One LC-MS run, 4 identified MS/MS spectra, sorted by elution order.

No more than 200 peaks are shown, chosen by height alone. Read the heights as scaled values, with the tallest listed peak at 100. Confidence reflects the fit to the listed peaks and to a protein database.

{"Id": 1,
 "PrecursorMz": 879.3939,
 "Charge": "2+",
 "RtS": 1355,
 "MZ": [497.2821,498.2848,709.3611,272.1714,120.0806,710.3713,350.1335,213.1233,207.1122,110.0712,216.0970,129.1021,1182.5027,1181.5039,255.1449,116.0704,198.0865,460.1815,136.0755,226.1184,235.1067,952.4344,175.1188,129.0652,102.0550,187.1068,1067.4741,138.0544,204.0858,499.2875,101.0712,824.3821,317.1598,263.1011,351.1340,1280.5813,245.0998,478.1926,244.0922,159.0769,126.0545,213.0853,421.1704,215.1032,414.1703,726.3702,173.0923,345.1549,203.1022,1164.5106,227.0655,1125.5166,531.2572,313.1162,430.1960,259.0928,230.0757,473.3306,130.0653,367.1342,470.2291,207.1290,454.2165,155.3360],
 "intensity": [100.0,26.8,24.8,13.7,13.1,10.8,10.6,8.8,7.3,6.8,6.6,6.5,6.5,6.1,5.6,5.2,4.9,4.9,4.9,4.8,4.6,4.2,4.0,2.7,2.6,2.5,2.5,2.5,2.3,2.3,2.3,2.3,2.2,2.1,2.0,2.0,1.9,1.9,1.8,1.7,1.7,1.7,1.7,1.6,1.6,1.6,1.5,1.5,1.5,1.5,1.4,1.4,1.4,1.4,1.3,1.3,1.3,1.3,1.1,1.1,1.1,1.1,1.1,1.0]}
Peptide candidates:
1) GASFDVNDQDPDPQPR [secure]
From protein: Furin (FURIN, P09958)
Ion assignments:
101.07: a2
120.08: Imm-F
129.07: b2
159.08: AS internal
175.12: y1
187.11: DV-28 internal
198.09: b3-18
207.11: SF-28 internal
213.09: DP internal
215.10: DV internal
216.10: b3
226.12: PQ internal
230.08: ND internal
235.11: SF internal
244.09: DQ internal
255.14: y2-17
263.10: FD internal
272.17: y2
345.15: b4-18
350.13: SFD internal
351.13: SFD internal+i
421.17: ASFD internal
460.18: b5-18
478.19: b5
497.28: y4
498.28: y4+i
499.29: y4+2i
709.36: y6
824.38: y7
952.43: y8
1067.47: y9
1181.50: y10
1182.50: y10+i
1280.58: y11

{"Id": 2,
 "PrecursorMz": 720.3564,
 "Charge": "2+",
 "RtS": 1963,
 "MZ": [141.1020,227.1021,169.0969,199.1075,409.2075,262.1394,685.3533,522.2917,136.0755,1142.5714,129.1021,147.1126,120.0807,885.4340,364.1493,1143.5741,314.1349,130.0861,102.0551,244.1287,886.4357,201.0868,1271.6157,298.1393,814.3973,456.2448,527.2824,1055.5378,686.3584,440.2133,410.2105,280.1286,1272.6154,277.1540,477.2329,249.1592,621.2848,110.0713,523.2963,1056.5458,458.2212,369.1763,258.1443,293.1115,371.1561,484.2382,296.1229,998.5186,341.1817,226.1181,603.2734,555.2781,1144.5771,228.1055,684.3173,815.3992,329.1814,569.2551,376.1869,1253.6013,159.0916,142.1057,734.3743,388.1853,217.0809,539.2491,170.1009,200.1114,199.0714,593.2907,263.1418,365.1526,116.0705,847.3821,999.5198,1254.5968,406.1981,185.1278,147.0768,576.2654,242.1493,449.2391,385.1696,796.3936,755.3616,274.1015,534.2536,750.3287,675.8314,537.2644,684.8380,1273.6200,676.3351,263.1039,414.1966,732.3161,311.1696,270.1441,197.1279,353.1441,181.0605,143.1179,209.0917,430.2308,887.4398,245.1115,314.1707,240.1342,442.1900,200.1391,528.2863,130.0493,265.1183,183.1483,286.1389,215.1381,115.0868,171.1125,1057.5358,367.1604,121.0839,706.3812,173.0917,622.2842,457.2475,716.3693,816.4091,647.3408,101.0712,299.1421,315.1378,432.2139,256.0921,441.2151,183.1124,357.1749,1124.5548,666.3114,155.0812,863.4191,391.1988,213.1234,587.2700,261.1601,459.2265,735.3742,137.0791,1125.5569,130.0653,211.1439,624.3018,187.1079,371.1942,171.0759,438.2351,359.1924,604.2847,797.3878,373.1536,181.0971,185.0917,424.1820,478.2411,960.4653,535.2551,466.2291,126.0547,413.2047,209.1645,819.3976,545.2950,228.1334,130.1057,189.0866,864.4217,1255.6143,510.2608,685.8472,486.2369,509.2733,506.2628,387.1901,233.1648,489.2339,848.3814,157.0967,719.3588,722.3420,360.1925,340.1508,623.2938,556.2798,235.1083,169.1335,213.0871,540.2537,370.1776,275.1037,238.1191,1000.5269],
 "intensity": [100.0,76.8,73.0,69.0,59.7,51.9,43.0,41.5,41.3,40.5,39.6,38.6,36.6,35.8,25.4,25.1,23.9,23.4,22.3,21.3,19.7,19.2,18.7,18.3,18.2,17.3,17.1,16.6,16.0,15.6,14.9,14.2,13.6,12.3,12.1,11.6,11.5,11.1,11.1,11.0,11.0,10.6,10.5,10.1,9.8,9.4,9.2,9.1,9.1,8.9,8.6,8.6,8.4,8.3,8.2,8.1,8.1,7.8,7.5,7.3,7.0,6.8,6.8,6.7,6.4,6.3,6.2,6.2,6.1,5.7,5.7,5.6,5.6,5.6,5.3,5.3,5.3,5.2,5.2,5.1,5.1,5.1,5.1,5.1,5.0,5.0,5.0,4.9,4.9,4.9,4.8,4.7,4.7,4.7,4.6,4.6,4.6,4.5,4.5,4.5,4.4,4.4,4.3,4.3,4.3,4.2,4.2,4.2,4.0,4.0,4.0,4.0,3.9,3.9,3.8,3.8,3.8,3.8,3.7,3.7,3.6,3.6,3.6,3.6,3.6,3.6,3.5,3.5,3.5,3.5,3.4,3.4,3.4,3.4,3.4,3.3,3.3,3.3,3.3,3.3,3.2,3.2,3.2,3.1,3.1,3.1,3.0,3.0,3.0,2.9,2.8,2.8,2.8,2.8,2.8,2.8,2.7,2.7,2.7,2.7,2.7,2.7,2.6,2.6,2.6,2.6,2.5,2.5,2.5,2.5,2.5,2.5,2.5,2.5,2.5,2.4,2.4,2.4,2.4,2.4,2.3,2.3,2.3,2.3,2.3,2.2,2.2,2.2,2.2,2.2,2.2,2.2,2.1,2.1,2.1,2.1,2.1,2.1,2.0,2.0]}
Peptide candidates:
1) APESGLAEYLFDK [secure]
From protein: Ferritin heavy chain (FTH1, P02794)
Ion assignments:
102.06: Imm-E
120.08: Imm-F
121.08: Imm-F+i
129.10: y1-18
130.09: y1-17
136.08: Imm-Y
137.08: Imm-Y+i
141.10: a2
142.11: a2+i
143.12: GL-28 internal
147.11: y1
169.10: b2
170.10: b2+i
171.11: GL internal
173.09: AE-28 internal
185.13: LA internal
189.09: ES-28 internal
199.07: ES-18 internal
199.11: PE-28 internal
200.11: PE-28 internal+i
201.09: AE internal
209.09: PE-18 internal
217.08: ES internal
227.10: PE internal
228.11: PE internal+i
233.16: LF-28 internal
235.11: FD-28 internal
240.13: SGL-18 internal
242.15: GLA internal
244.13: y2-18
245.11: y2-17
249.16: YL-28 internal
256.09: ESG-18 internal
258.14: SGL internal
261.16: LF internal
262.14: y2
263.10: FD internal
263.14: y2+i
265.12: EY-28 internal
270.14: a3
274.10: ESG internal
275.10: EY-18 internal
277.15: YL internal
280.13: b3-18
293.11: EY internal
296.12: PES-18 internal
298.14: b3
299.14: b3+i
314.13: PES internal
314.17: LAE internal
315.14: PES internal+i
329.18: SGLA internal
357.17: a4
364.15: AEY internal
365.15: AEY internal+i
367.16: b4-18
371.16: PESG internal
371.19: GLAE internal
376.19: LFD internal
385.17: b4
387.19: ESGL internal
388.19: EYL-18 internal
391.20: y3-18
406.20: EYL internal
409.21: y3
410.21: y3+i
414.20: a5
424.18: b5-18
442.19: b5
477.23: LAEY internal
484.24: PESGL internal
522.29: y4
523.30: y4+i
527.28: a6
528.29: a6+i
537.26: b6-18
539.25: YLFD internal
540.25: YLFD internal+i
555.28: b6
556.28: b6+i
675.83: y12-18^2
676.34: y12-18^2+i
684.84: y12^2
685.35: y5
686.36: y5+i
755.36: b8
796.39: y6-18
814.40: y6
815.40: y6+i
816.41: y6+2i
885.43: y7
886.44: y7+i
887.44: y7+2i
998.52: y8
999.52: y8+i
1000.53: y8+2i
1055.54: y9
1056.55: y9+i
1124.55: y10-18
1125.56: y10-18+i
1142.57: y10
1143.57: y10+i
1144.58: y10+2i
1253.60: y11-18
1254.60: y11-18+i
1271.62: y11
1272.62: y11+i
1273.62: y11+2i

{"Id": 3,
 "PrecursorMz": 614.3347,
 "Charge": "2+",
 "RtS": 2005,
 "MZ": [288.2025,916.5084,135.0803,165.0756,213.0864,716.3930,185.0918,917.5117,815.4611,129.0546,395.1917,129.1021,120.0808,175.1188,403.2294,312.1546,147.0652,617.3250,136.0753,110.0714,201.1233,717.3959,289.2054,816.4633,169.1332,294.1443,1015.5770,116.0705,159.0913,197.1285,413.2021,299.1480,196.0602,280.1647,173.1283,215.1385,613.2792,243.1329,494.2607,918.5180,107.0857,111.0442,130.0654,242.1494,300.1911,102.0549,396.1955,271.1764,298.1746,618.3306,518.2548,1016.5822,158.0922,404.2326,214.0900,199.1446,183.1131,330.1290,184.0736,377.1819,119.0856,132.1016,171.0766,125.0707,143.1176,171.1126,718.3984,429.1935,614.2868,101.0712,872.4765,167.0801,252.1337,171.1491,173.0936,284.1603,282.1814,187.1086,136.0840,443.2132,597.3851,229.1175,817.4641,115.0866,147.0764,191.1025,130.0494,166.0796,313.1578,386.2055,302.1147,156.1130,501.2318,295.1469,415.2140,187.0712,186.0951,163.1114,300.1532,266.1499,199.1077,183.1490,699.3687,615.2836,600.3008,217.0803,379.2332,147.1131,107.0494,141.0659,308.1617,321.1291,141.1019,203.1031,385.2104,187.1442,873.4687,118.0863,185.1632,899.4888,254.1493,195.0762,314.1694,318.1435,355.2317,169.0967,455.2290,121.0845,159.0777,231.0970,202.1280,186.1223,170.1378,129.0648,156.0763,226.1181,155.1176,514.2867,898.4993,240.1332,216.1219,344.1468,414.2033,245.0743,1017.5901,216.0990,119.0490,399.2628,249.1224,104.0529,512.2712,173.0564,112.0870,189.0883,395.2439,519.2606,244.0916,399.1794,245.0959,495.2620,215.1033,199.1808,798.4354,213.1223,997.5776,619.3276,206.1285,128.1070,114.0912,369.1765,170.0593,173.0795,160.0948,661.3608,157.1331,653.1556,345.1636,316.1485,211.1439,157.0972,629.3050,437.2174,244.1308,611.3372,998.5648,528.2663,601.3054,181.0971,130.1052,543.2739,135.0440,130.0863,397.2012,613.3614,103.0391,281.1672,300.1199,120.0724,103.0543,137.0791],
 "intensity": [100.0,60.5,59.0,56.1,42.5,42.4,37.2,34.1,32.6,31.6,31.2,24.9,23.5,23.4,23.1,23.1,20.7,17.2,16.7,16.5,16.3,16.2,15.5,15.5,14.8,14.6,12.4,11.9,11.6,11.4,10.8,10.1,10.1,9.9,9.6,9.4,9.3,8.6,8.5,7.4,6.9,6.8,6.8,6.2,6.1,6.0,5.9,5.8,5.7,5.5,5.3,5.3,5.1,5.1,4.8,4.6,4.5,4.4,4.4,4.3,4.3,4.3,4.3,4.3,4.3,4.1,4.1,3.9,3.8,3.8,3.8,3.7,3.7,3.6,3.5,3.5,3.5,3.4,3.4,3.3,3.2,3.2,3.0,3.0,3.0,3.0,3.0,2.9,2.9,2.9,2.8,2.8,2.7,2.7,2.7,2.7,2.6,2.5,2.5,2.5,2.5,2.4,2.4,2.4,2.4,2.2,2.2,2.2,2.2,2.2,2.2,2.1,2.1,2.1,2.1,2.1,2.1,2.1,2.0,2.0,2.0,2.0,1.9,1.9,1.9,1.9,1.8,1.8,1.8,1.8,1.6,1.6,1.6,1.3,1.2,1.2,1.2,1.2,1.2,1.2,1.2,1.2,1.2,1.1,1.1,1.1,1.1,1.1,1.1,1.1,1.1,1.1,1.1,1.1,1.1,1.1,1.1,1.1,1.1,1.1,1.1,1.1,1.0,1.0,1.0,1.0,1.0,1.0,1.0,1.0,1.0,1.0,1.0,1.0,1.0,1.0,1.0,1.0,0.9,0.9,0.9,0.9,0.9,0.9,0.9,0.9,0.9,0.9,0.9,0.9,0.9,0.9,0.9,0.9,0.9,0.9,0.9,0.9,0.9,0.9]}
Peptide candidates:
1) DPVTVVVDDLR [secure]
From protein: Arf-GAP with coiled-coil, ANK repeat and PH domain-containing protein 1 (ACAP1, Q15027)
Ion assignments:
112.09: Imm-R-17
158.09: y1-17
169.13: PV-28 internal
170.14: PV-28 internal+i
171.15: VV-28 internal
173.13: VT-28 internal
175.12: y1
183.11: VT-18 internal
185.09: a2
186.10: a2+i
187.11: VD-28 internal
195.08: b2-18
197.13: PV internal
199.14: VV internal
201.12: VT internal
202.13: VT internal+i
213.09: b2
214.09: b2+i
215.10: VD internal
229.12: DL internal
271.18: y2-17
280.16: PVT-18 internal
281.17: PVT-18 internal+i
282.18: VTV-18 internal
284.16: a3
288.20: y2
289.21: y2+i
294.14: b3-18
295.15: b3-18+i
298.17: PVT internal
300.19: VTV internal
312.15: b3
313.16: b3+i
314.17: VVD internal
330.13: VDD internal
344.15: DDL internal
385.21: a4
386.21: y3-17
395.19: b4-18
396.20: b4-18+i
397.20: b4-18+2i
399.26: VTVV internal
403.23: y3
404.23: y3+i
413.20: b4
414.20: b4+i
443.21: VDDL internal
494.26: b5-18
495.26: b5-18+i
501.23: y4-17
512.27: b5
518.25: y4
519.26: y4+i
600.30: y5-17
601.31: y5-17+i
611.34: b6
617.33: y5
618.33: y5+i
699.37: y6-17
716.39: y6
717.40: y6+i
718.40: y6+2i
798.44: y7-17
815.46: y7
816.46: y7+i
817.46: y7+2i
898.50: y8-18
899.49: y8-17
916.51: y8
917.51: y8+i
918.52: y8+2i
1015.58: y9
1016.58: y9+i
1017.59: y9+2i

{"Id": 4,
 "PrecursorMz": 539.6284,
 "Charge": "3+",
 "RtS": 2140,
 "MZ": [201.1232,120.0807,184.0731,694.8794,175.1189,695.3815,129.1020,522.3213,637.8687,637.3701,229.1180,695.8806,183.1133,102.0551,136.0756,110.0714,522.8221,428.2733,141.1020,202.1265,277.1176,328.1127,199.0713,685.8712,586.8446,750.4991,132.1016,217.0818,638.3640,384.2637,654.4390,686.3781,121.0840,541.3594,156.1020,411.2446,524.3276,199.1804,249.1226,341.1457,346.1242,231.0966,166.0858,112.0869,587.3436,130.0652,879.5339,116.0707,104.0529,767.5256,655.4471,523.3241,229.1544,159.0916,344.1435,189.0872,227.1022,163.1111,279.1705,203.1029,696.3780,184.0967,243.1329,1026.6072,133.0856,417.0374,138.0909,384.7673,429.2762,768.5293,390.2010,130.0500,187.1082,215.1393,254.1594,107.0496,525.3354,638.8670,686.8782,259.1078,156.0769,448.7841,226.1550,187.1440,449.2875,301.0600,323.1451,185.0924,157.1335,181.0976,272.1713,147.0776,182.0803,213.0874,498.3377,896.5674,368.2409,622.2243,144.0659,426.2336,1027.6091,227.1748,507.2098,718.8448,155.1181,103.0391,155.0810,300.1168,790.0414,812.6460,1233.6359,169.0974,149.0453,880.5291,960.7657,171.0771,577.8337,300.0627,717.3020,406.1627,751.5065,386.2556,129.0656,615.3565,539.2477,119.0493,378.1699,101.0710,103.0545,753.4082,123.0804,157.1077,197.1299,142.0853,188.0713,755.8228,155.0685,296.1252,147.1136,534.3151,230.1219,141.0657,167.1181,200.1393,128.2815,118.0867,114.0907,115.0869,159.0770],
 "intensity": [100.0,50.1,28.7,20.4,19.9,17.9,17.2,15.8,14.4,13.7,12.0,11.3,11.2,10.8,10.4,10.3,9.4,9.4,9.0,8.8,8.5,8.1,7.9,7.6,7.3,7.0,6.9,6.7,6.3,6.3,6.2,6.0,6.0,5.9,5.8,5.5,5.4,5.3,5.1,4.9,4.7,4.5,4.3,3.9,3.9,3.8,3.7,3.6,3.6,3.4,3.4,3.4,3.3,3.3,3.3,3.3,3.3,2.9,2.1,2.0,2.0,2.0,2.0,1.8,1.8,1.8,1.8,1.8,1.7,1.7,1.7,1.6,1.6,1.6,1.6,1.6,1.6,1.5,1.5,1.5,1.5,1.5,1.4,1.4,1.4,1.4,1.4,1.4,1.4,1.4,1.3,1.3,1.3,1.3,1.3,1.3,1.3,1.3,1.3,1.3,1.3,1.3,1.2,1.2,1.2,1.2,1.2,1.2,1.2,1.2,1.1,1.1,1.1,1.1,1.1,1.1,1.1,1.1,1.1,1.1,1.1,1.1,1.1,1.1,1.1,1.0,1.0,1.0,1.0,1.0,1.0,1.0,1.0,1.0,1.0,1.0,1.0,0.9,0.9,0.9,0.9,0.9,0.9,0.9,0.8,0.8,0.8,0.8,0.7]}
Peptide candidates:
1) DLDTEFEILLPRR [secure]
From protein: E3 ubiquitin-protein ligase RNF213 (RNF213, Q63HN8)
Ion assignments:
102.06: Imm-E
112.09: Imm-R-17
120.08: Imm-F
121.08: Imm-F+i
157.11: y1-18
175.12: y1
189.09: DT-28 internal
199.07: DT-18 internal
199.18: IL-28 internal
201.12: a2
202.13: a2+i
203.10: TE-28 internal
213.09: TE-18 internal
215.14: EI-28 internal
217.08: DT internal
227.17: IL internal
229.12: b2
230.12: b2+i
231.10: TE internal
243.13: EI internal
249.12: EF-28 internal
254.16: PR internal
259.11: EF-18 internal
277.12: EF internal
328.11: DTE-18 internal
344.14: b3
346.12: DTE internal
384.26: y6^2
384.77: y6^2+i
390.20: FEI internal
406.16: EFE internal
411.24: y3-17
428.27: y3
429.28: y3+i
448.78: y7^2
449.29: y7^2+i
507.21: TEFE internal
522.32: y8^2
522.82: y8^2+i
523.32: y8^2+2i
524.33: y4-17
525.34: y4-17+i
541.36: y4
577.83: y9-18^2
586.84: y9^2
587.34: y9^2+i
637.37: y10^2
637.87: y10^2+i
654.44: y5
655.45: y5+i
685.87: y11-18^2
686.38: y11-18^2+i
686.88: y11-18^2+2i
694.88: y11^2
695.38: y11^2+i
695.88: y11^2+2i
696.38: y11^2+3i
750.50: y6-17
751.51: y6-17+i
767.53: y6
768.53: y6+i
879.53: y7-17
896.57: y7
1026.61: y8-17
1027.61: y8-17+i

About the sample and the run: The sample analysed here came from Homo sapiens. HLA-DQ was affinity purified with anti-DQ antibody SPV-L3, and peptides were acid eluted and desalted on C18 tips. Analysis used nano-LC on a PepMap C18 15 cm column with a 45 min gradient, Q Exactive data-dependent MS/MS, and MaxQuant label-free quantification. Recorded for this sample: strain: EBV-transformed B-lymphoblastoid cell line; material: cells; medium: RPMI with 10% fetal calf serum; extract: HLA-DQ bound peptides, anti-DQ affinity purification and acid elution; method: nano-LC C18, Q Exactive data-dependent acquisition, positive mode. Fragmentation = HCD.